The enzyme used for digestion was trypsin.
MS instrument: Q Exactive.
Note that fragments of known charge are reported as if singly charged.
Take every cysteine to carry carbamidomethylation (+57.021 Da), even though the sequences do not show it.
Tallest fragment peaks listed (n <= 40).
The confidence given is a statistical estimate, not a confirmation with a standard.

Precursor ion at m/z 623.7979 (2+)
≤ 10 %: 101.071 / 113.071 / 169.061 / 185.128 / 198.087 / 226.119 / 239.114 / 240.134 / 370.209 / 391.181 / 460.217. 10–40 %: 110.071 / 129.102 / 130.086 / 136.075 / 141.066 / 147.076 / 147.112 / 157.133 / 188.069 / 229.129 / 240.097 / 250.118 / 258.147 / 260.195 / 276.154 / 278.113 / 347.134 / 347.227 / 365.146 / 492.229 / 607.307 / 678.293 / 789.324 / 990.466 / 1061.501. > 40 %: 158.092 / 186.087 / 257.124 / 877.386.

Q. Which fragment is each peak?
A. 101.071: imm(Q) | 129.102: y1-H2O | 130.086: y1-NH3 | 147.112: y1 | 157.133: int. AI-CO | 158.092: a2 | 169.061: b2-NH3 | 185.128: int. AI | 186.087: b2 | 229.129: a3 | 239.114: b3-H2O | 240.097: b3-NH3 | 257.124: b3 | 258.147: y2-H2O | 276.154: y2 | 370.209: b4 | 391.181: y3 | 492.229: y4 | 678.293: y6 | 789.324: y7-NH3 | 877.386: y8 | 990.466: y9 | 1061.501: y10

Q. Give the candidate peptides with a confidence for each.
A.
- NAAIAQGETDEK (very strong)

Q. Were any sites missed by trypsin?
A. No site was missed.

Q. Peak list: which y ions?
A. y1, y2, y3, y4, y6, y8, y9 and y10.

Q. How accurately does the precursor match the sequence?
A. Expected m/z 623.7991; deviation -2.0 ppm.

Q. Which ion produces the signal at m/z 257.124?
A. m/z 257.124 = b3; the first 3 residues (NAA), charge 1+.